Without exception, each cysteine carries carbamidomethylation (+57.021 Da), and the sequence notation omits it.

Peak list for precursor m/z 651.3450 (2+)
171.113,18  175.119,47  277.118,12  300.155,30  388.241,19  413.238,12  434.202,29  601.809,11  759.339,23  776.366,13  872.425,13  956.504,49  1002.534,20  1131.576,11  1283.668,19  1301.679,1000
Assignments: y1 +R (175.119), y3 +GR (388.241), y7 (776.366), y9 +LL (1002.534), y10 +E (1131.576), y11++ +A (601.809), b2 +VA (171.113), b3 +E (300.155), b4 +L (413.238), y7-NH3 (759.339), y8-NH3 (872.425), precursor (1301.679)
ID: VAELLGESDGRR
Confidence: 99%
Elemental formula: C53H92N18O20
Share of listed intensity explained: 92%
Neutral mass: 1300.675 Da
Order not shown by the fragments: G6-D9, G10-R11

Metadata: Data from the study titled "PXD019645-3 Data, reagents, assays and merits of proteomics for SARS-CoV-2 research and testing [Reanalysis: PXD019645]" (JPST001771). Sample details: material: cells. Digest: trypsin. Spectra from Orbitrap Fusion Lumos.